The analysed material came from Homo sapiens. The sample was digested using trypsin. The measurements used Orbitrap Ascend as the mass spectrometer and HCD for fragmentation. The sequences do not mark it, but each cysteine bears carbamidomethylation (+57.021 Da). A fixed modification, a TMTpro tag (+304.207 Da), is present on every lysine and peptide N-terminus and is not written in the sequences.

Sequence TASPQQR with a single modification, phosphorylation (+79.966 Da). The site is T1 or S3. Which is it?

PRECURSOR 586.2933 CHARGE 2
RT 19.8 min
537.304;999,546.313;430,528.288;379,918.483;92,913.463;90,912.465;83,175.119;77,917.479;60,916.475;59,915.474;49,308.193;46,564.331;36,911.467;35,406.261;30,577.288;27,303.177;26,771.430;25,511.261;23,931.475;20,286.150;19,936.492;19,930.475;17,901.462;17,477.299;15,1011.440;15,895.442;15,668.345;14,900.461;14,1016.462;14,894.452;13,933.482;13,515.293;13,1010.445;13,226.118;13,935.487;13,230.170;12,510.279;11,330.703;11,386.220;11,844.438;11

The fragment evidence, b1 at 406.261 and b2 at 477.299, agrees with S3 but not with T1. site: S3 | peptide: TAS[+79.9663]PQQR.

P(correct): 99%
Peak labels: y1 175.119; internal PQ 226.118; y2-NH3 286.150; y2 303.177; b1 406.261; b2 477.299; y4-H2O 510.279; y4-NH3 511.261; y4 528.288; precursor-H3PO4 2+ 537.304; precursor-H2O 2+ 577.288; y6-H3PO4 668.345; b5-H3PO4 771.430